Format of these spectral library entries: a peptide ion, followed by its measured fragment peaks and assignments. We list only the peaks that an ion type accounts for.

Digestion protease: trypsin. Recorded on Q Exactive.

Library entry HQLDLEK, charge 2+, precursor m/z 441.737
101.071 467 immonium Q
102.055 1544 immonium E
110.071 10000 immonium H
129.102 4509 y1-H2O
130.086 3972 y1-NH3
147.112 4748 y1
248.113 400 b2-H2O
249.097 1086 b2-NH3
258.144 1428 y2-H2O
266.122 1847 b2
357.174 339 QLD internal
389.238 1094 y3
494.233 2213 b4
504.265 294 y4
607.316 516 b5
617.346 487 y5
736.353 320 b6
Posterior probability: 99%

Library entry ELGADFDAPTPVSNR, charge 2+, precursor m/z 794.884
120.080 806 immonium F
215.138 3010 a2
225.123 2805 b2-H2O
235.105 557 DF-CO internal
243.132 566 b2
244.091 1257 GAD internal
263.104 546 DF internal
282.143 612 b3-H2O
353.181 595 b4-H2O
376.194 977 y3
468.208 2068 b5-H2O
572.314 5049 y5
753.389 707 y7-NH3
770.414 10000 y7
841.456 4602 y8
956.476 3330 y9
1103.540 1015 y10
1218.565 1265 y11
Posterior probability: 99%

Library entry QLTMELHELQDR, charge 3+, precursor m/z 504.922
101.071 1073 a1
102.055 895 immonium E
104.053 2803 immonium M
110.071 10000 immonium H
175.119 5671 y1
205.100 951 TM-CO internal
214.155 2577 a2
224.139 1186 b2-H2O
233.096 1558 TM internal
251.150 1353 LH internal
326.171 1131 b3-NH3
362.138 1323 TME internal
399.197 6384 y6²⁺
418.203 1030 y3
455.739 1333 y7²⁺
498.914 1700 p-H2O³⁺
511.257 1466 y8-H2O²⁺
520.257 1193 y8²⁺
531.286 4459 y4
585.267 2766 b5-H2O
585.776 1470 y9²⁺
636.304 1452 y10²⁺
660.327 6783 y5
698.350 1036 b6-H2O
797.383 4785 y6
1039.513 1551 y8
Posterior probability: 99%